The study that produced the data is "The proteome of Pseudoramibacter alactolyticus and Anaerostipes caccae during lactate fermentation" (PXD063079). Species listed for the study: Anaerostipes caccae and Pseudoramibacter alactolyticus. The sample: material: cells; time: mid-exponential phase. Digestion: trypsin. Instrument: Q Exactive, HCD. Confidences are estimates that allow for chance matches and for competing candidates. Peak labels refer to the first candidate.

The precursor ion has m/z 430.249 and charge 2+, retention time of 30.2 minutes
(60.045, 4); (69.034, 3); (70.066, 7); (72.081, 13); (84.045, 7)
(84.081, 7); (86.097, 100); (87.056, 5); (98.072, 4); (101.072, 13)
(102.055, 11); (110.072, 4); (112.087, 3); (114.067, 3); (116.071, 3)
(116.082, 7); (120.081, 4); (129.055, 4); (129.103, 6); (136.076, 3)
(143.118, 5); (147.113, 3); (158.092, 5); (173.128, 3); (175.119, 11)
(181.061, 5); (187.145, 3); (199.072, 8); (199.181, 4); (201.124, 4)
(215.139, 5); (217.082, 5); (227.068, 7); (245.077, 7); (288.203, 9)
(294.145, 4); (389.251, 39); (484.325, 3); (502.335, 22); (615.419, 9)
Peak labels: imm(E-H2O) (84.045), imm(L/I) (86.097), a_1 (102.055), imm(R-NH3) (112.087), y_1-NH3 (158.092), y_1 (175.119), LT-CO internal (187.145), LT internal (215.139), a_2 (217.082), b_2-H2O (227.068), b_2 (245.077), y_2 (288.203), y_3 (389.251), y_4-H2O (484.325), y_4 (502.335), y_5 (615.419)
Proposed peptide: EDLLTLR, 99%
PTMs: none | Monoisotopic mass: 858.4811 Da | Matched intensity: 66% | Cleavages seen: 5 of 6 | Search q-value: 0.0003 | Protein match: Transketolase, thiamine diphosphate binding domain protein (ANACAC_01052, B0MBN1) | Protein's organism: Anaerostipes caccae | Measured neutral mass: 858.483 Da | Stretches of unproven order: E1-D2